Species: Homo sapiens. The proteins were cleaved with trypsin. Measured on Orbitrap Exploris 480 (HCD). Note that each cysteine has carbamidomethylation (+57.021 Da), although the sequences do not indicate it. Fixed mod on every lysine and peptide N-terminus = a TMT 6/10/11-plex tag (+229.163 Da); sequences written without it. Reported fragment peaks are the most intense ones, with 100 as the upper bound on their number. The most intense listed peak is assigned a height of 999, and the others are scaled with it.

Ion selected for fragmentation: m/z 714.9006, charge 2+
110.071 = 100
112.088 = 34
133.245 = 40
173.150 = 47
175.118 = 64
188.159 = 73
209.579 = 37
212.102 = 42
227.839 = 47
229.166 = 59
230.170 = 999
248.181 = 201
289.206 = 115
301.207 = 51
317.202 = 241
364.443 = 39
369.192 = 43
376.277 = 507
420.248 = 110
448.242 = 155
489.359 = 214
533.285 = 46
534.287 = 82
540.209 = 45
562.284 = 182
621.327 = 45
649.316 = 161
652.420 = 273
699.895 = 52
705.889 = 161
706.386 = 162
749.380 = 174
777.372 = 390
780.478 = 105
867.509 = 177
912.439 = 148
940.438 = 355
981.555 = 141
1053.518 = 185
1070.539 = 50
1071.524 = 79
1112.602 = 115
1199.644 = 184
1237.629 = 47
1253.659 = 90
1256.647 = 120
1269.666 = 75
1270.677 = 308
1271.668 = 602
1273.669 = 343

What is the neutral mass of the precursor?
The calculation (m/z − 1.00728) × 2 returns 1427.787 Da.

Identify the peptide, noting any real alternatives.
SMNSQYLK
Chance of being right: 99%
Other contenders: none close

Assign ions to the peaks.
230.170: whole tag, 289.206: a(1), 317.202: b(1), 376.277: y(1), 420.248: a(2), 448.242: b(2), 489.359: y(2), 534.287: a(3), 562.284: b(3), 649.316: b(4), 652.420: y(3), 705.889: parent-18^2, 706.386: parent-17^2, 749.380: a(5), 777.372: b(5), 780.478: y(4), 867.509: y(5), 912.439: a(6), 940.438: b(6), 981.555: y(6), 1053.518: b(7), 1112.602: y(7)